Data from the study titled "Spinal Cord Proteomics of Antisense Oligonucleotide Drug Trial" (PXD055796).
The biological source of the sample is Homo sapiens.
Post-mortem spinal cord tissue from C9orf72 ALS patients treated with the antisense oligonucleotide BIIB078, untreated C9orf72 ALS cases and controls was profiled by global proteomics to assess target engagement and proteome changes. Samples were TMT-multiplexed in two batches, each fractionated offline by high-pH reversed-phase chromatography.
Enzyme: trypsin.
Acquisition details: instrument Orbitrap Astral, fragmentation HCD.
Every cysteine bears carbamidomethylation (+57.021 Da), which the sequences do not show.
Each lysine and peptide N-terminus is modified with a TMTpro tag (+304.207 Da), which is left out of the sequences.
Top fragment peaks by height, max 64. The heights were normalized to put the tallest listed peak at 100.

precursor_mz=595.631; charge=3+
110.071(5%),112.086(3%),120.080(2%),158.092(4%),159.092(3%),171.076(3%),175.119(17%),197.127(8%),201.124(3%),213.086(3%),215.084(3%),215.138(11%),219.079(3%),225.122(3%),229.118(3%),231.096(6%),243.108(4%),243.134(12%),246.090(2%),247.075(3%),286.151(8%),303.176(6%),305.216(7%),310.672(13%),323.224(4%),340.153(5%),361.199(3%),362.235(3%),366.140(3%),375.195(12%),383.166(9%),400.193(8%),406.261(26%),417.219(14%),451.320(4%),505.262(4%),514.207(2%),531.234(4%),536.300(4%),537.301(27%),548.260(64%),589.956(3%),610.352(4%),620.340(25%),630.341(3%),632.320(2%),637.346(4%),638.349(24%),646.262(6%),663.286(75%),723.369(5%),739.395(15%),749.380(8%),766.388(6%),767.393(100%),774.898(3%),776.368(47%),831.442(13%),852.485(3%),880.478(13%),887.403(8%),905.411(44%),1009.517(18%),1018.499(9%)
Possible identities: {"TMTELEIDMNQR": "99%"}
PTMs: only the fixed ones
Calculated mass: 1783.8769 Da
Bonds covered: 11 of 11
Source protein: Ubiquitin carboxyl-terminal hydrolase 5 (USP5, P45974)
Location: 292-303
Neutral mass: 1783.871 Da
Assignments: 112.086 imm(R-17) | 158.092 y1-17 | 175.119 y1 | 201.124 ID-28 internal | 213.086 TE-18 internal | 215.138 EL-28 internal | 219.079 DM-28 internal | 225.122 EL-18 internal | 229.118 ID internal | 231.096 TE internal | 243.108 NQ internal | 243.134 EL internal | 246.090 MN internal | 247.075 DM internal | 286.151 y2-17 | 303.176 y2 | 305.216 cleaved tag | 400.193 y3-17 | 406.261 b1 | 417.219 y3 | 531.234 y4-17 | 537.301 b2 | 548.260 y4 | 589.956 prec-17^3 | 610.352 a3 | 620.340 b3-18 | 638.349 b3 | 646.262 y5-17 | 663.286 y5 | 739.395 a4 | 749.380 b4-18 | 767.393 b4 | 776.368 y6 | 852.485 a5 | 880.478 b5 | 887.403 y7-18 | 905.411 y7 | 1009.517 b6 | 1018.499 y8